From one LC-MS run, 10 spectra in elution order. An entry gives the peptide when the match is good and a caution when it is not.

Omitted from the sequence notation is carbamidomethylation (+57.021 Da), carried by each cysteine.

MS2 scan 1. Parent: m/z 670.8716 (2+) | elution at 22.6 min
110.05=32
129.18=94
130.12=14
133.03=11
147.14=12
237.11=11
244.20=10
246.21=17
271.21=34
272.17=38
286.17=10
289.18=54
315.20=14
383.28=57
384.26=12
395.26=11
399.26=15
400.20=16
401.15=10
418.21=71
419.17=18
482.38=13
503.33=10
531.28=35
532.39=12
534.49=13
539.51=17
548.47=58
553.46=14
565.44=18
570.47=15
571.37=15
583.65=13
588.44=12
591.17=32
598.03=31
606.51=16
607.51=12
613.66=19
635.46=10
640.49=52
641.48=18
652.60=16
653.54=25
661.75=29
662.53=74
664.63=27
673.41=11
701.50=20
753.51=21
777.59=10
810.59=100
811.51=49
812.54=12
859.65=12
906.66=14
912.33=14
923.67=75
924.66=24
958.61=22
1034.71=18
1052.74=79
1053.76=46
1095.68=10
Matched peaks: 147.14: y1 +K, 246.21: y2 +V, 383.28: y3 +H, 482.38: y4 +V, 553.46: y5 +A, 640.49: y6 +S, 753.51: y7 +I, 810.59: y8 +G, 923.67: y9 +L, 1052.74: y10 +E, 591.17: y11^2+ +K, 289.18: b2 +CK, 418.21: b3 +E, 531.28: b4 +L, 588.44: b5 +G, 701.50: b6 +I, 859.65: b8 +SA, 958.61: b9 +V, 1095.68: b10 +H, 548.47: b10^2+, 598.03: b11^2+ +V, 129.18: y1-H2O, 906.66: y9-NH3, 1034.71: y10-H2O, 271.21: b2-H2O, 272.17: b2-NH3, 400.20: b3-H2O, 571.37: b5-NH3, 503.33: a4, 110.05: Imm-H, 384.26: y3 isotope, 419.17: b3 isotope, 532.39: b4 isotope, 641.48: y6 isotope, 811.51: y8 isotope, 924.66: y9 isotope, 1053.76: y10 isotope
Putative IDs:
* CKELGISAVHVK [99%]
Chemical formula: C58H101N17O17S; Cleavages seen: 11 of 11; Protein's organism: Toxoplasma gondii

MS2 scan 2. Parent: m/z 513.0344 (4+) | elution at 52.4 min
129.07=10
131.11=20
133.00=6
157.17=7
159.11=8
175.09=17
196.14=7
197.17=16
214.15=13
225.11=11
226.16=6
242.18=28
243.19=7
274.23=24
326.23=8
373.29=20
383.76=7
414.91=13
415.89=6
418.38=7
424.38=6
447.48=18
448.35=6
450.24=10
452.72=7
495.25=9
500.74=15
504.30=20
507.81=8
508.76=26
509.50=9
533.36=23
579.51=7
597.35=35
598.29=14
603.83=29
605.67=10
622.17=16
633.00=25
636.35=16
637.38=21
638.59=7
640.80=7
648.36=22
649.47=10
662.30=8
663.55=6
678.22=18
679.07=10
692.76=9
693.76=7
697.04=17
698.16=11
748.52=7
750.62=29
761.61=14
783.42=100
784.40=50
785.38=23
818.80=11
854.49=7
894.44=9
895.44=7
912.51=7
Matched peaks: 175.09: y1 +R, 748.52: y14^2+, 242.18: b3 +AVA, 783.42: b10, 854.49: b11 +A, 894.44: b19^2+, 373.29: y3-NH3, 214.15: a3, 508.76: precursor-H2O^4+, 784.40: b10 isotope
Putative IDs:
* AVAAAVASAAAEFVAM[+15.9949]VLKSR [60%]

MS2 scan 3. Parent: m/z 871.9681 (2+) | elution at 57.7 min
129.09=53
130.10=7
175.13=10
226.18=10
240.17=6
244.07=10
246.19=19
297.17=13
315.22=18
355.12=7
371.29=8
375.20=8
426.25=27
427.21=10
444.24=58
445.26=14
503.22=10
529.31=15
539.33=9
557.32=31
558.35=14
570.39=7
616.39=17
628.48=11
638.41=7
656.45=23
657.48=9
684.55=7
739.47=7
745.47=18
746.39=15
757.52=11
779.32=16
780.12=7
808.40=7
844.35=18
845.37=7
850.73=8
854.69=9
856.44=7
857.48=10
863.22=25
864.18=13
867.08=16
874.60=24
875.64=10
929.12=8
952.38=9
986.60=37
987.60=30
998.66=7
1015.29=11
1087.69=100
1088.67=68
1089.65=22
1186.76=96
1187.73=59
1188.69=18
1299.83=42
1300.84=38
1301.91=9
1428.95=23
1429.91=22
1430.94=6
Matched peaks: 175.13: y1 +R, 246.19: y2 +A, 375.20: y3 +E, 503.22: y4 +Q, 616.39: y5 +L, 745.47: y6 +E, 986.60: y8 +LQ, 1087.69: y9 +T, 1186.76: y10 +V, 1299.83: y11 +I, 1428.95: y12 +E, 779.32: y13^2+ +K, 315.22: b3 +ADK, 444.24: b4 +E, 557.32: b5 +I, 656.45: b6 +V, 757.52: b7 +T, 998.66: b9 +LQ, 856.44: y7-NH3, 297.17: b3-H2O, 426.25: b4-H2O, 539.33: b5-H2O, 638.41: b6-H2O, 739.47: b7-H2O, 529.31: a5, 628.48: a6, 863.22: precursor-H2O^2+, 445.26: b4 isotope, 558.35: b5 isotope, 657.48: b6 isotope, 1088.67: y9 isotope, 1187.73: y10 isotope, 1300.84: y11 isotope, 1429.91: y12 isotope
Putative IDs:
* ADKEIVTLQELQEAR [99%]
Chemical formula: C74H127N21O27; Cleavages seen: 12 of 14; Protein's organism: Toxoplasma gondii

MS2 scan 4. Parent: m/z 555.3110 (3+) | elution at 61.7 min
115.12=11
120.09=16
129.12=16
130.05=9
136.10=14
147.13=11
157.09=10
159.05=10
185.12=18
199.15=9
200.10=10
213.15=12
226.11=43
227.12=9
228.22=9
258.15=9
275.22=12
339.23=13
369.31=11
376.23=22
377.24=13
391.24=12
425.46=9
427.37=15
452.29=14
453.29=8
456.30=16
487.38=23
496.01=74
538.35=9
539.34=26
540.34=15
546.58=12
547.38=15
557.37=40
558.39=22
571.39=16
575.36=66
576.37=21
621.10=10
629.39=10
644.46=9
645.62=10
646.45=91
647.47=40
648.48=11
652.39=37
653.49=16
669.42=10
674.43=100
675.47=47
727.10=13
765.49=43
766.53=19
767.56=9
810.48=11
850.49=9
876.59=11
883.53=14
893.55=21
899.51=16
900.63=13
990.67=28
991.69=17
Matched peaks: 147.13: y1 +K, 275.22: y2 +Q, 376.23: y3 +T, 539.34: y4 +Y, 652.39: y5 +L, 765.49: y6 +L, 893.55: y7 +Q, 990.67: y8 +P, 496.01: y8^2+, 391.24: b3 +RFS, 575.36: b5 +PS, 674.43: b6 +V, 899.51: b8 +PQ, 258.15: y2-NH3, 557.37: b5-H2O, 547.38: a5, 646.45: a6, 129.12: a1 or y1-H2O, 120.09: Imm-F, 136.10: Imm-Y, 576.37: b5 isotope, 653.49: y5 isotope, 675.47: b6 isotope, 766.53: y6 isotope, 991.69: y8 isotope
Putative IDs:
* RFSPSVPQLLYTQK [99%]
Chemical formula: C77H122N20O21; Cleavages seen: 10 of 13; Protein's organism: Toxoplasma gondii

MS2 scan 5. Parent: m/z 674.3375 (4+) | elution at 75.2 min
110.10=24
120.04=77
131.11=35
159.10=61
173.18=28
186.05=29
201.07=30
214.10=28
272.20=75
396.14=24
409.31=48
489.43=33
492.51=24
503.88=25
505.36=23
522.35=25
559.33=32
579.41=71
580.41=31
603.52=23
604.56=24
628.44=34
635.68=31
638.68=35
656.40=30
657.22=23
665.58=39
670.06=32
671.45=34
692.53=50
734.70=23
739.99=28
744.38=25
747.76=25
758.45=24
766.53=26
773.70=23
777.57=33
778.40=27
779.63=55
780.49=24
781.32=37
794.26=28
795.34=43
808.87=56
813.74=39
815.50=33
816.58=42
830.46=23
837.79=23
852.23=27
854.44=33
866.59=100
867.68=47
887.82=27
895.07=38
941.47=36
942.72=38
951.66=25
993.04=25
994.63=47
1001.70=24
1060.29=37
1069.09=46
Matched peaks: 409.31: y3 +HPR, 522.35: y4 +I, 579.41: y5 +G, 692.53: y6 +L, 866.59: y8 +SS, 994.63: y9 +Q, 766.53: y13^2+, 830.46: y14^2+ +K, 895.07: y15^2+ +E, 951.66: y16^2+ +I, 159.10: b2 +TG, 559.33: b6, 777.57: b14^2+, 505.36: y4-NH3, 993.04: b18-H2O^2+, 131.11: a2, 272.20: y2 or b3, 628.44: y11^2+ or b7-H2O, 779.63: y7 or y20^3+, 670.06: precursor-H2O^4+, 110.10: Imm-H, 120.04: Imm-F, 580.41: y5 isotope, 867.68: y8 isotope
Putative IDs:
* TGLSAESFIEKM[+15.9949]ENFQSSLGIHPR [99%]
Chemical formula: C117H184N32O39S; Cleavages seen: 13 of 23; Protein's organism: Toxoplasma gondii

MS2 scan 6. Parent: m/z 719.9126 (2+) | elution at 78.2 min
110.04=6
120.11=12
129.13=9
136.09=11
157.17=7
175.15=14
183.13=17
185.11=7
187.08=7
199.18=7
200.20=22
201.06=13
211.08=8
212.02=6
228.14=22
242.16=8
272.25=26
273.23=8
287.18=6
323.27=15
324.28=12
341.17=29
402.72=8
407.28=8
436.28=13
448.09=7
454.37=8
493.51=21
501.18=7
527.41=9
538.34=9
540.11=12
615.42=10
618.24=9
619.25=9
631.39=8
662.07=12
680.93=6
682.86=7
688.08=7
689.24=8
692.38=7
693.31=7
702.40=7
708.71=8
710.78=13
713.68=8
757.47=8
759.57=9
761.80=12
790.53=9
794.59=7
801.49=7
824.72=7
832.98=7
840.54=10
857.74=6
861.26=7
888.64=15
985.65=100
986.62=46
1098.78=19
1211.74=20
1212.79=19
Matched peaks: 175.15: y1 +R, 615.42: y6, 801.49: y7 +W, 888.64: y8 +S, 985.65: y9 +P, 493.51: y9^2+, 1098.78: y10 +L, 1211.74: y11 +L, 228.14: b2 +QV, 341.17: b3 +L, 454.37: b4 +L, 824.72: b7 +PSW, 157.17: y1-H2O, 211.08: b2-NH3, 323.27: b3-H2O, 436.28: b4-H2O, 200.20: a2, 710.78: precursor-H2O^2+, 986.62: y9 isotope, 1212.79: y11 isotope
Putative IDs:
* QVLLPSWGLAAQR [99%]
Chemical formula: C66H107N19O17; Cleavages seen: 7 of 12; Protein's organism: Toxoplasma gondii

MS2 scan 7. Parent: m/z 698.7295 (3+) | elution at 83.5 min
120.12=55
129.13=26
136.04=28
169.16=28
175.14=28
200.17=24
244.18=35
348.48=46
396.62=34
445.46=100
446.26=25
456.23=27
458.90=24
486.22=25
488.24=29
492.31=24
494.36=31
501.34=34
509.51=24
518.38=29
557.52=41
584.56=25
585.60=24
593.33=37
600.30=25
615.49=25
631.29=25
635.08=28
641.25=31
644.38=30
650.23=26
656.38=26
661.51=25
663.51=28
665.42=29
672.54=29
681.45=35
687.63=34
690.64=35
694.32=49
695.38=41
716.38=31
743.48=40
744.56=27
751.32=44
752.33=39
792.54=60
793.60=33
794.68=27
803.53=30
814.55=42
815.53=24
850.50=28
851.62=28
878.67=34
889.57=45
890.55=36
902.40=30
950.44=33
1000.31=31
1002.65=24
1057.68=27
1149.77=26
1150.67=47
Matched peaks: 175.14: y1 +R, 501.34: y5, 348.48: y7^2+ +PP, 792.54: y8 +P, 889.57: y9 +P, 445.46: y9^2+, 1057.68: y11 +PA, 687.63: y14^2+ +DNS, 950.44: b9, 492.31: b5-NH3, 200.17: a2
Putative IDs:
* NLPLALVDNSPAPPPPALAAR [90%]
Chemical formula: C95H156N26O27; Cleavages seen: 8 of 20; Protein's organism: Toxoplasma gondii

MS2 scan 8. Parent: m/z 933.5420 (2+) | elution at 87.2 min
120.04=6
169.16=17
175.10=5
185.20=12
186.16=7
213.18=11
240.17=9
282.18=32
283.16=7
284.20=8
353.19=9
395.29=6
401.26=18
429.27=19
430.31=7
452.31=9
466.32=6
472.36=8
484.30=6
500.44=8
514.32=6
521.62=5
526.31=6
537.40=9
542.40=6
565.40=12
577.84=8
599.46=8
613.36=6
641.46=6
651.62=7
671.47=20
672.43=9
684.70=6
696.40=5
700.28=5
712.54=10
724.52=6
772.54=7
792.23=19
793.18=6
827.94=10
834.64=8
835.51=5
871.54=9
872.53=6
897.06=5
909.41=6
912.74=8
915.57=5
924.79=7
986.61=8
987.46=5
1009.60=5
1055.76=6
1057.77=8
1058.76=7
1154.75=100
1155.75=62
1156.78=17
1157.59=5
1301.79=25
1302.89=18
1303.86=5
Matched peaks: 671.47: y7, 772.54: y8 +T, 871.54: y9 +V, 986.61: y10 +D, 1057.77: y11 +A, 1154.75: y12 +P, 577.84: y12^2+, 1301.79: y13 +F, 651.62: y13^2+, 792.23: y16^2+ +PAL, 827.94: y17^2+ +A, 213.18: b2 +LV, 284.20: b3 +A, 452.31: b5 +PA, 565.40: b6 +L, 712.54: b7 +F, 185.20: a2, 353.19: a4, 537.40: a6, 120.04: Imm-F, 672.43: y7 isotope, 872.53: y9 isotope, 987.46: y10 isotope, 1058.76: y11 isotope, 1155.75: y12 isotope, 1302.89: y13 isotope
Putative IDs:
* LVAPALFPADVTPAASVVK [99%]
Chemical formula: C88H144N20O24; Cleavages seen: 10 of 18; Protein's organism: Toxoplasma gondii

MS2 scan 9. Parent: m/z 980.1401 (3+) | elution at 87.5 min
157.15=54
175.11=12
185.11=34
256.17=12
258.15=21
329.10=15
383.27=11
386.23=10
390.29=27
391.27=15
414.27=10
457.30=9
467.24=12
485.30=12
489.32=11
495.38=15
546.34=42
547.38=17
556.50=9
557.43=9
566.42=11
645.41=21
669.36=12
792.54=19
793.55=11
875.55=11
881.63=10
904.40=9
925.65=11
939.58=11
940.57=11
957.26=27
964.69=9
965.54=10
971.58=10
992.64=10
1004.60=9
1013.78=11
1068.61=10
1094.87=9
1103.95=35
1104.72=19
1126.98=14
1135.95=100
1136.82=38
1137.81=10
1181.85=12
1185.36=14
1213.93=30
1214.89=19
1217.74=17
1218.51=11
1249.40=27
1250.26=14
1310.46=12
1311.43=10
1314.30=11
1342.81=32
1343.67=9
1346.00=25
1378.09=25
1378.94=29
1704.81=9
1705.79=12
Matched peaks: 175.11: y1 +R, 390.29: y4 +GAS, 489.32: y5 +V, 546.34: y6 +G, 645.41: y7 +V, 792.54: y8 +F, 939.58: y9 +M[+15.9949], 1068.61: y10 +E, 1704.81: y16, 957.26: y18^2+ +HA, 1013.78: y19^2+ +L, 1135.95: y21^2+ +PF, 1185.36: y22^2+ +V, 1213.93: y23^2+ +G, 1249.40: y24^2+ +A, 1378.09: y27^2+ +AGE, 185.11: b2 +AI, 256.17: b3 +A, 669.36: b8, 457.30: b10^2+ +PF, 1004.60: y19-H2O^2+, 495.38: b6-H2O, 414.27: a5, 485.30: a6, 157.15: a2 or y1-H2O, 547.38: y6 isotope, 793.55: y8 isotope
Putative IDs:
* AIAGEAGVPFLHASGSEFEEM[+15.9949]FVGVGASR [99%]
Chemical formula: C130H196N34O42S; Cleavages seen: 17 of 28; Protein's organism: Toxoplasma gondii

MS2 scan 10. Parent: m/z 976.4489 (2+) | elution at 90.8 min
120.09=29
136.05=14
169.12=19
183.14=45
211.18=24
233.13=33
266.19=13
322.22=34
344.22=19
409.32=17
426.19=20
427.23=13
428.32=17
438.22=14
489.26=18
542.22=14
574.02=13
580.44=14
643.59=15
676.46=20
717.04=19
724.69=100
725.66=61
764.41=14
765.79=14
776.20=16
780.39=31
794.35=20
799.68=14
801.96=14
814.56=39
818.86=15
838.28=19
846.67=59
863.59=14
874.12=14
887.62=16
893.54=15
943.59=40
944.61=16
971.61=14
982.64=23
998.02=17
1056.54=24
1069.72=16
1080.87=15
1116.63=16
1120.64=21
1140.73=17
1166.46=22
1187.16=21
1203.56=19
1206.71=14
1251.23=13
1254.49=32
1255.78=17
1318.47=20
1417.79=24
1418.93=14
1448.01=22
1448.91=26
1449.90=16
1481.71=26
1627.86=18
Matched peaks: 322.22: y2 +FR, 780.39: y6, 943.59: y7 +Y, 1056.54: y8 +L, 1203.56: y9 +M[+15.9949], 1318.47: y10 +D, 1481.71: y11 +Y, 846.67: y13^2+ +PL, 233.13: a2, 136.05: Imm-Y, 944.61: y7 isotope
Putative IDs:
* FLPLYDM[+15.9949]LYNNDDFR [99%]
Chemical formula: C90H126N20O27S; Cleavages seen: 8 of 14; Protein's organism: Toxoplasma gondii

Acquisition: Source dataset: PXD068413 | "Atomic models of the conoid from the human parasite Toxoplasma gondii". The biological source of the sample is Toxoplasma gondii. The sample was digested using trypsin. The spectra were recorded on Orbitrap Eclipse. Low-resolution MS/MS; allow 0.5 m/z on fragment masses.